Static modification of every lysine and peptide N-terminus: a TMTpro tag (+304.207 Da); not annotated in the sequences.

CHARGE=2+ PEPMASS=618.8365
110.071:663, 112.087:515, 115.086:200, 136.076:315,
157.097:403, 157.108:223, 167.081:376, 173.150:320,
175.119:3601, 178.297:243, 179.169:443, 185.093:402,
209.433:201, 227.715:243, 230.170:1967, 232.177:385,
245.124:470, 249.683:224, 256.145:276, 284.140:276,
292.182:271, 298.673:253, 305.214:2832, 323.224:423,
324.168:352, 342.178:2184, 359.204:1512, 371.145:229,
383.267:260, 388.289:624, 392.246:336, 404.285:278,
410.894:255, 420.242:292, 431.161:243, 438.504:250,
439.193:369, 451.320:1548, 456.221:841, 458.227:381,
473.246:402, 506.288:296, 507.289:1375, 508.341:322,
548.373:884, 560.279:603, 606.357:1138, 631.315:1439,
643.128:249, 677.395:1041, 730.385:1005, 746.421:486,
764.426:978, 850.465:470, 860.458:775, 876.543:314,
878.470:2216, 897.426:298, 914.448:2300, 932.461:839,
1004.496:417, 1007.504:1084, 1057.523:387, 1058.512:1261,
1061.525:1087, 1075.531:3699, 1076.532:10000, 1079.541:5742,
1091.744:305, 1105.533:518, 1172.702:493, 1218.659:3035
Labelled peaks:
175.119 → y1
359.204 → y3
473.246 → y4
560.279 → y5
631.315 → y6
730.385 → y7
507.289 → b1
606.357 → b2
677.395 → b3
764.426 → b4
878.470 → b5
157.108 → y1-H2O
245.124 → y2-NH3
342.178 → y3-NH3
456.221 → y4-NH3
746.421 → b4-H2O
860.458 → b5-H2O
112.087 → imm. R-NH3
305.214 → whole tag
Matches:
1. W(+15.99)VASNPSR | good
Mods: oxidation on W1
Molecular formula: C48[13C]7H86N14[15N]2O16
Monoisotopic mass: 1235.6583 Da
Error: +0.1 ppm
Backbone bonds with an ion: 6 of 7
Protein's organism: Mus musculus
Residues the ladder does not order: P6-S7

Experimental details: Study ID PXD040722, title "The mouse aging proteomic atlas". Sample from Mus musculus. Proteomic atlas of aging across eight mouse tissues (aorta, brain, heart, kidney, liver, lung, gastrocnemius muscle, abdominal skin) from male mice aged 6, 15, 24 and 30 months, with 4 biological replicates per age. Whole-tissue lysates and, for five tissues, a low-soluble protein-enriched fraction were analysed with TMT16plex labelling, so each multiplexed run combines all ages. Conditions of this sample: strain: C57BL/6J; genotype: wild type; mixed in run: ages 6, 15, 24 and 30 months. Digestion protease: trypsin. Spectra from Orbitrap Fusion Lumos.